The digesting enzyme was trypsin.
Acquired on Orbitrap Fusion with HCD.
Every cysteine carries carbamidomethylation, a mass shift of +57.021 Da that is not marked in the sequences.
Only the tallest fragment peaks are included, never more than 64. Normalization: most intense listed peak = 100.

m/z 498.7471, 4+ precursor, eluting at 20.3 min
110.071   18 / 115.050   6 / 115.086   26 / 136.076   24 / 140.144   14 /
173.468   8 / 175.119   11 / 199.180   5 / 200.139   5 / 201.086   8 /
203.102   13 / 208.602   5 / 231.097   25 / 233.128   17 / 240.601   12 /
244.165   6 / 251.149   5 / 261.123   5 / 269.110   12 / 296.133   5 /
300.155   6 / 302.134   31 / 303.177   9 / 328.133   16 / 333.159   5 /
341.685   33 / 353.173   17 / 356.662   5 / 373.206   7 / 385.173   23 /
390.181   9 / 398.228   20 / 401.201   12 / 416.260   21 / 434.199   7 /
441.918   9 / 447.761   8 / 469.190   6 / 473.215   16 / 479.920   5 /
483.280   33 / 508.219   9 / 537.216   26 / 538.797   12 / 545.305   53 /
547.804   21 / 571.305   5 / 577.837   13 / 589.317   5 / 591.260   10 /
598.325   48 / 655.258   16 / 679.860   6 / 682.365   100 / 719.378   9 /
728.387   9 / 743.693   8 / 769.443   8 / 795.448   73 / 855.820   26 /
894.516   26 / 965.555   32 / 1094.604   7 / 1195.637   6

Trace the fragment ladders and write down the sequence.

From precursor m/z 498.7471 and charge 4+, the neutral mass comes to 1990.959 Da.

y series, C-terminal residue first, counted from water plus a proton (19.018):
y1 175.119: +156.101 = R
y2 303.177: +128.058 = Q
y3 416.260: +113.083 = L/I
y4 545.305: +129.045 = E
y5 682.365: +137.060 = H
y6 795.448: +113.083 = L/I
y7 894.516: +99.068 = V
y8 965.555: +71.039 = A
y9 1094.604: +129.049 = E
y10 1195.637: +101.033 = T
Delta (MH+ - last y): 796.33 = an unread stretch

b ladder from the N-terminus, baseline proton = 1.007:
b 390.181: +389.174 = an unread stretch
b 537.216: +147.035 = M(+15.99)

Across the two ladders, b 537.216 to the complement of y 1195.637: 260.12 = a gap (could be L/I + M(+15.99), or P + Y, in either order)

The steps fix [389.174 Da]M(ox)[260.12 Da]TEAVLHELQR, where a mass stands for residues that they leave open. Any L could be I.

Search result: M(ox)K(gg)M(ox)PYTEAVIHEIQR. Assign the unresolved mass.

M(ox)K(gg) weighs 389.173, for the gap of 389.174.
PY weighs 260.116, for the gap of 260.12.
Its calculated mass is 1990.960 Da, and the precursor gives 1990.959.

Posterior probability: 99%
Peaks accounted for: 110.071 = immonium H, 136.076 = immonium Y, 175.119 = y1, 201.086 = internal-EA, 203.102 = internal-TE-CO, 231.097 = internal-TE, 233.128 = internal-PY-CO, 251.149 = internal-IH, 261.123 = internal-PY, 269.110 = b3++, 300.155 = internal-EAV, 302.134 = internal-TEA, 303.177 = y2, 341.685 = y5++, 390.181 = b2, 398.228 = y6++, 401.201 = internal-TEAV, 416.260 = y3, 447.761 = y7++, 473.215 = b3-CH4SO, 483.280 = y8++, 537.216 = b3, 538.797 = y9-H2O++, 545.305 = y4, 547.804 = y9++, 589.317 = y10-H2O++, 598.325 = y10++, 679.860 = y11++, 682.365 = y5, 719.378 = y12-H2O++, 728.387 = y12++, 795.448 = y6, 894.516 = y7, 965.555 = y8, 1094.604 = y9, 1195.637 = y10